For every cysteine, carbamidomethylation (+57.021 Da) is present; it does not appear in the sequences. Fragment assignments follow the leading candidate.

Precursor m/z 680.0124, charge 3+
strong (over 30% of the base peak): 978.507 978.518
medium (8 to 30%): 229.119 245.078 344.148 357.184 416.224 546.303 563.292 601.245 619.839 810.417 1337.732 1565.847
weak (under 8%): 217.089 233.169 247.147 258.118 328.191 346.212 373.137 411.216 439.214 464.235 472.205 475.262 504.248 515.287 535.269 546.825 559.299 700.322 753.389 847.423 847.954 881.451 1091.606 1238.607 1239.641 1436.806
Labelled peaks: 978.51 [y9] | 563.29 [y10(2+) +F] | 1238.61 [y11 +I] | 619.84 [y11(2+)] | 810.42 [y15-H2O(2+)]
Peptide candidates: {"DVSVSVVNIFGADTKETEK": "60%", "another sequence or form": "40%"}
Measured neutral mass: 2037.015 Da

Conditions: Enzymatic digestion was performed using trypsin.